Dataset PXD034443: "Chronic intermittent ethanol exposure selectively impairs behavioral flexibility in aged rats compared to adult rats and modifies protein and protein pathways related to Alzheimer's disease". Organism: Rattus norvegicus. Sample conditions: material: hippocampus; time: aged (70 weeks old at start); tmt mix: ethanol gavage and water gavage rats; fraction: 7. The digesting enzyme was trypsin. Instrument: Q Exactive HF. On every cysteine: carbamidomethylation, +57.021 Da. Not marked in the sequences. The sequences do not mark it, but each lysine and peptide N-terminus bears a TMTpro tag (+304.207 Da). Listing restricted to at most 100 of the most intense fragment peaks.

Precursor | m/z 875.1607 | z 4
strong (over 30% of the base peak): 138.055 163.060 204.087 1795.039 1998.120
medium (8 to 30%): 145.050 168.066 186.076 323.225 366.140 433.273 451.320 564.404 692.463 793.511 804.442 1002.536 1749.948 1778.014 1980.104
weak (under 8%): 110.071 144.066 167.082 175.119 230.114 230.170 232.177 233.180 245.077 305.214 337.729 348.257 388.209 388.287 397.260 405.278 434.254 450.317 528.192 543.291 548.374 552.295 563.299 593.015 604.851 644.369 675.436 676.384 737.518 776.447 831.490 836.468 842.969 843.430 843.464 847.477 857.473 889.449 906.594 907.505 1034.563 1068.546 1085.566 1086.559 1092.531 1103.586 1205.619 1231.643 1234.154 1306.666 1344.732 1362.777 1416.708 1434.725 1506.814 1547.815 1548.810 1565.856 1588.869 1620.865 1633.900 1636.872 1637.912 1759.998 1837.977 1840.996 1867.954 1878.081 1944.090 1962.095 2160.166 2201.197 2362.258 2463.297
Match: QPNMN[Glycan:HexNAc2Hex8]LTQLK - 0.90
Formula: C130[13C]14H243N19[15N]4O72S
Calculated monoisotopic mass: 3496.6132 Da
Explained intensity: 62%
Source protein: Serum paraoxonase/arylesterase 2 (Pon2, Q6AXM8)
Location: 250-259
Neutral mass: 3496.614 Da
Residues whose order the peaks leave open: P2-N3, M4-N5
Identified fragments:
| m/z | ion |
|---|---|
| 1998.120 | Y1+ |
| 204.087 | ox HexNAc |
| 1795.039 | Y0+ |
| 138.055 | ox HexNAc fragment |
| 451.320 | y1+ |
| 433.273 | b1+ |
| 168.066 | ox HexNAc-2H2O |
| 564.404 | y2+ |
| 1002.536 | b6+ |
| 186.076 | ox HexNAc-H2O |
| 793.511 | y4+ |
| 692.463 | y3+ |
| 366.140 | ox HexHexNAc |
| 644.369 | b3+ |
| 1086.559 | b7-NH3+ |
| 889.449 | b5+ |
| 144.066 | ox HexNAc fragment |
| 305.214 | whole tag |
| 1362.777 | y9+ |
| 1085.566 | b7-H2O+ |
| 675.436 | y3-NH3+ |
| 1344.732 | b9+ |
| 2201.197 | Y2+ |
| 528.192 | ox Hex2HexNAc |
| 906.594 | y5+ |
| 1231.643 | b8+ |
| 1103.586 | b7+ |
| 230.114 | TQ internal |
| 405.278 | a1+ |
| 397.260 | y4++ |